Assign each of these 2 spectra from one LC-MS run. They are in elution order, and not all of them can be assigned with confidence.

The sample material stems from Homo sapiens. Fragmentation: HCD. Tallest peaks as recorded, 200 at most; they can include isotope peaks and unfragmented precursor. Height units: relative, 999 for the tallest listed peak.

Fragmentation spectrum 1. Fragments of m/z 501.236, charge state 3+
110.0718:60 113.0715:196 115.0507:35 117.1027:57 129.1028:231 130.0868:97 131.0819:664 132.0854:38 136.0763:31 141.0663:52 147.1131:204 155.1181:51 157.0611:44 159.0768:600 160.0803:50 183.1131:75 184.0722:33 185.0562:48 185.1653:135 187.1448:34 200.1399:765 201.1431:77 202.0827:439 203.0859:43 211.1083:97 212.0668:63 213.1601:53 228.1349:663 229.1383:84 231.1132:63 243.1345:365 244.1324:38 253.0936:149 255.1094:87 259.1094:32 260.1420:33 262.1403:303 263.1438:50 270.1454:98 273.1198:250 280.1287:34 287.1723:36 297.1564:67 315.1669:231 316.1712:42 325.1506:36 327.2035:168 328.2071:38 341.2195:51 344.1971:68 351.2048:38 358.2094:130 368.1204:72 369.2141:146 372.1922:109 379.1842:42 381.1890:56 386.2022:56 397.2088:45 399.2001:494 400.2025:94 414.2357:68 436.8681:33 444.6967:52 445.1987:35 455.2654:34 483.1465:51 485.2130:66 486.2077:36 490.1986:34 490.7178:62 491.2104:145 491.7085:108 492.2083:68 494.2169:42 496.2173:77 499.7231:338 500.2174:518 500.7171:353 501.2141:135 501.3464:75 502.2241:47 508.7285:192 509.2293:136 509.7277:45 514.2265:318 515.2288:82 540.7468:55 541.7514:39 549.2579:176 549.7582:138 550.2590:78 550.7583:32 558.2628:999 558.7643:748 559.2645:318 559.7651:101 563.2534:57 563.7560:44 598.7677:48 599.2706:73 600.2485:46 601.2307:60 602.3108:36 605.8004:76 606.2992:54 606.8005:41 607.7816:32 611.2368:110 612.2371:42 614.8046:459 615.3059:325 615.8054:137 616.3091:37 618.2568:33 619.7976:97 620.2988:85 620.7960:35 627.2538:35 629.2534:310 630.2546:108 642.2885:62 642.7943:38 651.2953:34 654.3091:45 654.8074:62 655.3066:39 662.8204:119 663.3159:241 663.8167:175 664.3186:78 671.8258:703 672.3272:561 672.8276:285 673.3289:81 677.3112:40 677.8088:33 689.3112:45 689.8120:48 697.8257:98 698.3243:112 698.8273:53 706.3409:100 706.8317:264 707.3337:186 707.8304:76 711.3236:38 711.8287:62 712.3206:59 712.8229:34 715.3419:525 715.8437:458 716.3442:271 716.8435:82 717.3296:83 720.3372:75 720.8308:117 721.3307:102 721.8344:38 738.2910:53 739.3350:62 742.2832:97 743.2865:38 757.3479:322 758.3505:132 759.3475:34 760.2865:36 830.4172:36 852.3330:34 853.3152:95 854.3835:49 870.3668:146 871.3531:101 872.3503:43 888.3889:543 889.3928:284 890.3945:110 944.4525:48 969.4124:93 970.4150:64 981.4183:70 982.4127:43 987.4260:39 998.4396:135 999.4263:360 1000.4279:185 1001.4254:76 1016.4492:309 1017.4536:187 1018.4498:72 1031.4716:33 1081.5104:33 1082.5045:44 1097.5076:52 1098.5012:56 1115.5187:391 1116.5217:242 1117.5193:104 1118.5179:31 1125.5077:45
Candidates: {"ASNIVQMKDDHDK isolated at M+1": "probable, 90%"}
Bond coverage: 12 of 12
Fragment annotation:
ion	m/z
y9^2	558.2628
int(NI-28)	200.1399
y9^2+i	558.7643
y11^2	671.8258
a2	131.0819
int(NI)	228.1349
b2	159.0768
y11^2+i	672.3272
y7	888.3889
y12^2	715.3419
y3	399.2001
y10^2	614.8046
y12^2+i	715.8437
int(SN)	202.0827
y9	1115.5187
y8-17	999.4263
y10^2+i	615.3059
y6	757.3479
y9^2+2i	559.2645
y4	514.2265
y5	629.2534
y8	1016.4492
y2	262.1403
y11^2+2i	672.8276
y7+i	889.3928
y12^2+2i	716.3442
y12-17^2	706.8317
b3	273.1198
y9+i	1116.5217
y11-17^2	663.3159
y1-18	129.1028
int(SNI)	315.1669
y1	147.1131
y8^2	508.7285
y8+i	1017.4536
y12-17^2+i	707.3337
y8-17+i	1000.4279
y9-18^2	549.2579
y11-17^2+i	663.8167
int(NIV)	327.2035
int(DH)	253.0936
y9-18^2+i	549.7582
y10^2+2i	615.8054
y8^2+i	509.2293
int(IV-28)	185.1653
y8-18	998.4396
y6+i	758.3505
a4	358.2094
y11-18^2	662.8204
y7+2i	890.3945
y5-18	611.2368
y5+i	630.2546
y9+2i	1117.5193
y9^2+3i	559.7651
y12-18^2	706.3409
y1-17	130.0868
y3+i	400.2025
b3-18	255.1094
int(NI)+i	229.1383
y4+i	515.2288
y12^2+3i	716.8435
y11^2+3i	673.3289
y11-17^2+2i	664.3186
y9-18^2+2i	550.2590
y4-18	496.2173
int(NI-28)+i	201.1431
y12-17^2+2i	707.8304
y8-17+2i	1001.4254
y10-18^2	605.8004
int(DDH)	368.1204
y8+2i	1018.4498
int(SNIV)	414.2357
int(SNI-18)	297.1564
y6-18	739.3350
Imm-H	110.0718
b4	386.2022
y9-18+i	1098.5012
y3-18	381.1890
y10-18^2+i	606.2992
int(IV)	213.1601
y9-18	1097.5076
b2-18	141.0663
y7^2	444.6967
int(DDHD)	483.1465
int(IVQ)	341.2195
y2+i	263.1438
b2+i	160.0803
y8^2+2i	509.7277
int(SN)+i	203.0859
int(SNI)+i	316.1712
y5-18+i	612.2371
y10-18^2+2i	606.8005
int(NIV)+i	328.2071
a2+i	132.0854
y2-18	244.1324
y10^2+3i	616.3091
y7^2+i	445.1987
int(MKDD)	490.1986
int(NIVQ)	455.2654
y6+2i	759.3475
int(SN-18)	184.0722
int(MK)	260.1420
y9-18^2+3i	550.7583
y9+3i	1118.5179

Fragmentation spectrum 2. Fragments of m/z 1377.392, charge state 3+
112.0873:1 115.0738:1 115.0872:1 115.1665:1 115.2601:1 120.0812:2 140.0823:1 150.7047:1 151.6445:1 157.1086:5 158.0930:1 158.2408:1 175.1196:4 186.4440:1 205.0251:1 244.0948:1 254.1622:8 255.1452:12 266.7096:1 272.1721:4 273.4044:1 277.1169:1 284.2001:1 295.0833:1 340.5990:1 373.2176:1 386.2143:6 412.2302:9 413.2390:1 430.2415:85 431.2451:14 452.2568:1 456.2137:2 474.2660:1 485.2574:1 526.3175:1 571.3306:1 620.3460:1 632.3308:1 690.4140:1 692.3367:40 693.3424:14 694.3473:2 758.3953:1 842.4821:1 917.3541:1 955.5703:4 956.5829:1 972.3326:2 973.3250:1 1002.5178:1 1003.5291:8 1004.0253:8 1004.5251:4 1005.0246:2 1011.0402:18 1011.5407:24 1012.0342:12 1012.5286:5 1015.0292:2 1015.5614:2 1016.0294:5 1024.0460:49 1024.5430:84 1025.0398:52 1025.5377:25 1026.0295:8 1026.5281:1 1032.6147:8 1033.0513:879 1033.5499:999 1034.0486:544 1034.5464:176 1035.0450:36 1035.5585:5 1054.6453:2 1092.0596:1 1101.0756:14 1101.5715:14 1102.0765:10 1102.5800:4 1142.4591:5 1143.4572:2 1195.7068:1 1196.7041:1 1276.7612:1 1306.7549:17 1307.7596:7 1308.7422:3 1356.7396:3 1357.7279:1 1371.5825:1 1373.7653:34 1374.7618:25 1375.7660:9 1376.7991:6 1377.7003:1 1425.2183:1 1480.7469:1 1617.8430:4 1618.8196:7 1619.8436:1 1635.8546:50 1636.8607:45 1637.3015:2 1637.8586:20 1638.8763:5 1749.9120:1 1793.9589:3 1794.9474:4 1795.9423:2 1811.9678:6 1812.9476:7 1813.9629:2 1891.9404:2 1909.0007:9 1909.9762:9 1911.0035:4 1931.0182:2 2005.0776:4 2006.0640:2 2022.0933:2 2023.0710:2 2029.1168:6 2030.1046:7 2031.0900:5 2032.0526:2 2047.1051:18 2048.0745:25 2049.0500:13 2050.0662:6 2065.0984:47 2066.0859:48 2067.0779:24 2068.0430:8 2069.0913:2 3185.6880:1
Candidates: {"(+42.01)-TRYIASLKQRYTQSNGRRPFGISALIVGFDFDGTPR": "uncertain, 60%"}
Fragment annotation:
ion	m/z
y19^2+i	1033.5499
y19^2	1033.0513
y19^2+2i	1034.0486
y19^2+3i	1034.5464
y4	430.2415
b17-18^2	1024.5430
b17-18^2+i	1025.0398
y19-18^2	1024.0460
y19+i	2066.0859
y19	2065.0984
y6	692.3367
b17-18	2048.0745
b17-18^2+2i	1025.5377
y19+2i	2067.0779
y19-18	2047.1051
y6+i	693.3424
y4+i	431.2451
b17-17	2049.0500
y2-17	255.1452
b16	1909.9762
y4-18	412.2302
y18	1909.0007
y2-18	254.1622
b17-17+i	2050.0662
y1-18	157.1086
y2	272.1721
y1	175.1196
Imm-F	120.0812
y6+2i	694.3473
y18-17	1891.9404
y3	373.2176
Imm-R-17	112.0873
y1-17	158.0930